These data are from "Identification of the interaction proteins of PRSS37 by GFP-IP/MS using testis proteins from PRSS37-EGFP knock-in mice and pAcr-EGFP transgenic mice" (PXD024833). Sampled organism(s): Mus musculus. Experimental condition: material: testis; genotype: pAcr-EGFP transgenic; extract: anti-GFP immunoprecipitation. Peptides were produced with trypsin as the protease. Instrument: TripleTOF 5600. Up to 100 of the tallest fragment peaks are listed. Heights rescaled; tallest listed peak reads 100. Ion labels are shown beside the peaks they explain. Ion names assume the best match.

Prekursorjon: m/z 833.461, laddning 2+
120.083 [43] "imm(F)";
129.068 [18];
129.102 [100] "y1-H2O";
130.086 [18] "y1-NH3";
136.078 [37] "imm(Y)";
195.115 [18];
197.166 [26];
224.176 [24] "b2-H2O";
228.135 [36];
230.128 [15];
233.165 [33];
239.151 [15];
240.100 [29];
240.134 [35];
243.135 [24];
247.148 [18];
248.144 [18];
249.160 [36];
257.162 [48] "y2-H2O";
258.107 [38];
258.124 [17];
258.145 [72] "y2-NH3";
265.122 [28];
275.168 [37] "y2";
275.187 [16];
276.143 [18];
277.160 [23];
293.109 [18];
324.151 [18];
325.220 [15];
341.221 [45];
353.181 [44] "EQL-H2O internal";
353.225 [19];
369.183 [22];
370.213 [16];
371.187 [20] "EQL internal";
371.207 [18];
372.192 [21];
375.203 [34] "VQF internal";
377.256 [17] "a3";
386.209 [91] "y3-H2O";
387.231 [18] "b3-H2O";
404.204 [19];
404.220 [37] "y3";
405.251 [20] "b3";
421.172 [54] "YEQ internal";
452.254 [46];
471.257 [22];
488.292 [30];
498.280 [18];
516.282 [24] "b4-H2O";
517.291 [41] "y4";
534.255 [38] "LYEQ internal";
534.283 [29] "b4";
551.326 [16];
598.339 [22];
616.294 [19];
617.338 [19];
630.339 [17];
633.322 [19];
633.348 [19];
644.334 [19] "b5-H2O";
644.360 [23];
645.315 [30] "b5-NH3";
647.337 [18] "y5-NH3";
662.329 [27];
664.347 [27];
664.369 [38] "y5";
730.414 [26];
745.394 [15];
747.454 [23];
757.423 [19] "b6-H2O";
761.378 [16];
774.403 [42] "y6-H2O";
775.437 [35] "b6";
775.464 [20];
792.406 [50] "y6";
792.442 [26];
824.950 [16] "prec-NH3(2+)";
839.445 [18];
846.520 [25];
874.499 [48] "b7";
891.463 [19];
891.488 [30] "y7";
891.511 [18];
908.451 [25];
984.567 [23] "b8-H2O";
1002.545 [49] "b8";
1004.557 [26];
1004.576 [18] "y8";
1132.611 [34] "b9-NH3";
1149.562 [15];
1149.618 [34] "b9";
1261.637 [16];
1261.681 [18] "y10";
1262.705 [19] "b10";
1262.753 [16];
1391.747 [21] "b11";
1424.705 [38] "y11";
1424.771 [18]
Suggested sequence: KLYEQLVQFIEQK
Match probability: 0.99
Elemental formula: C78H124N18O22 | Observed mass: 1664.907 Da